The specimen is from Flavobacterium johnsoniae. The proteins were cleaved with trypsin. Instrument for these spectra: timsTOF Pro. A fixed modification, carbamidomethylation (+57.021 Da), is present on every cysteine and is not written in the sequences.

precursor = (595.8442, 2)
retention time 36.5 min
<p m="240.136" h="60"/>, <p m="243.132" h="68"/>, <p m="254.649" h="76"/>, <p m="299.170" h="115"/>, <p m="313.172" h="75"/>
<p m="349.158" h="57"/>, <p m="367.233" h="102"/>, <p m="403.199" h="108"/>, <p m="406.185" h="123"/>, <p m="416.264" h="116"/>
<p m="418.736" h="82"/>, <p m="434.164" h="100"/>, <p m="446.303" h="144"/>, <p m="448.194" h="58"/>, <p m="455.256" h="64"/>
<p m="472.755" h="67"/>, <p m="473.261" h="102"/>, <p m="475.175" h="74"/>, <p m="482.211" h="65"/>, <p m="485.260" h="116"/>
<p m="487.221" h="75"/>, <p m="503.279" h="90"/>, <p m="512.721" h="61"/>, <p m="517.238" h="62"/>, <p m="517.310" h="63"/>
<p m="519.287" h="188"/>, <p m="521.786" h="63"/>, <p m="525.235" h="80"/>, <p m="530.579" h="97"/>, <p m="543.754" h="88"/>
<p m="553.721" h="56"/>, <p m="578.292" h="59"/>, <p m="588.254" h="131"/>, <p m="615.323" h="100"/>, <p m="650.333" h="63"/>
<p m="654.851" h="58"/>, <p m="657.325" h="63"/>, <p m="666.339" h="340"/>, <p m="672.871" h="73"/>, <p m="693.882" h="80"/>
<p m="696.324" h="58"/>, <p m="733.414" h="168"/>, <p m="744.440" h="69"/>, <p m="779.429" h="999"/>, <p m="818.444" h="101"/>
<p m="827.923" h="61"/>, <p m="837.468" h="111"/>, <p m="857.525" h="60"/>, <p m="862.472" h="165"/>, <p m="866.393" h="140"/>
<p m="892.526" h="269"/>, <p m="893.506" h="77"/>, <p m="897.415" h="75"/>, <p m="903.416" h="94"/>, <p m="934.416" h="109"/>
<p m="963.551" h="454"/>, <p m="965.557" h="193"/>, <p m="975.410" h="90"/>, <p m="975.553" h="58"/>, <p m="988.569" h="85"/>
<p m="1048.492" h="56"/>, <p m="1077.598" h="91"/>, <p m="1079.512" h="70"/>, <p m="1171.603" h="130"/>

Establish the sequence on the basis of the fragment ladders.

The 2+ precursor at m/z 595.8442 corresponds to a neutral mass of 1189.674 Da.

y ladder from the C-terminus, baseline water + proton = 19.018:
y? 503.279: +484.261 = a gap of unknown composition
y? 666.339: +163.060 = Y
y? 779.429: +113.090 = L/I
y? 892.526: +113.097 = L/I
y? 963.551: +71.025 = A
y? 1077.598: +114.047 = N
From: last y ion; to: whole peptide (MH+); difference: 113.08 = L/I

These steps get as far as LNALLY[484.261 Da], leaving the gaps open. I and L are not distinguished.

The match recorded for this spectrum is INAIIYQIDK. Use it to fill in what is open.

QIDK weighs 484.265, for the gap of 484.261.
Total: 1189.671 Da calculated, 1189.674 Da from the precursor.

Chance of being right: 99%
Peak assignments: [(299.17, "b3"), (503.28, "y4"), (666.34, "y5"), (779.43, "y6"), (892.53, "y7"), (963.55, "y8"), (1077.60, "y9")]